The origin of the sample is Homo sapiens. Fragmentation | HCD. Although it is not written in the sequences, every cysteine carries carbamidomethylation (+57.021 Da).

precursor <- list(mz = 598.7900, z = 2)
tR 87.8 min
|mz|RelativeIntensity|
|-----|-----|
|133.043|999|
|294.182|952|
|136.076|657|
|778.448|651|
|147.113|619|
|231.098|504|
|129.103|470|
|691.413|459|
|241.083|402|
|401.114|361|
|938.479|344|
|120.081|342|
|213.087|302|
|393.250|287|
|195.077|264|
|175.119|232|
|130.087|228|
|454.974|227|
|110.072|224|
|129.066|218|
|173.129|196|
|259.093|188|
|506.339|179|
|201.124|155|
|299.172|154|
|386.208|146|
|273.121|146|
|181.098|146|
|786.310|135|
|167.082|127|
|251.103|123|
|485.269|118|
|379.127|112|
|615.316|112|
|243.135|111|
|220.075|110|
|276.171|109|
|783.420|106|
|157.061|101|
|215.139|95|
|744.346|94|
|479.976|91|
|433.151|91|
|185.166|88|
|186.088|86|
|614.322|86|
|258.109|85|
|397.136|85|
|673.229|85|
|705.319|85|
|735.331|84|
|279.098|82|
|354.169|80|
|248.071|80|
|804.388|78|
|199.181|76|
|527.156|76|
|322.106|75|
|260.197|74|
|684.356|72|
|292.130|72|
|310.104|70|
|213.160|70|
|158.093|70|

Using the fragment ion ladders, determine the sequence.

The precursor m/z of 598.7900 at charge 2+ translates to a neutral mass of 1195.565 Da.

y series, read from the C-terminus, starting from water plus a proton (19.018):
y1 147.113: +128.095 = K
y2 294.182: +147.069 = F
y3 393.250: +99.068 = V
y4 506.339: +113.089 = L/I
y6 691.413: +185.074 = a gap that could be A + N, or G + Q
y7 778.448: +87.035 = S
y8 938.479: +160.031 = C(+57.02)
Whole peptide (MH+) minus the last y ion: 258.09 = perhaps E + E

Result: <258.09>CS<185.074>LVFK, incomplete where a mass is shown. Leu and Ile weigh the same, so both are written L.

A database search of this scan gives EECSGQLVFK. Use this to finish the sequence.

258.09 Da is EE, whose residues add up to 258.085.
185.074 Da is GQ, whose residues add up to 185.080.
Its calculated mass is 1195.554 Da, and the precursor gives 1195.565.

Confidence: highly likely, 90%
Peak annotations:
* 147.11 = y1
* 294.18 = y2
* 393.25 = y3
* 506.34 = y4
* 691.41 = y6
* 778.45 = y7
* 938.48 = y8
* 259.09 = b2
* 129.10 = y1-18
* 130.09 = y1-17
* 276.17 = y2-18
* 241.08 = b2-18
* 401.11 = b3-18
* 673.23 = b6-18
* 786.31 = b7-18
* 231.10 = a2
* 158.09 = GQ-28 internal
* 185.17 = LV-28 internal
* 186.09 = GQ internal
* 213.16 = LV internal
* 220.08 = CS-28 internal
* 248.07 = CS internal
* 273.12 = SGQ internal
* 299.17 = GQL internal
* 433.15 = CSGQ internal
* 120.08 = immonium F
* 133.04 = immonium C(cam)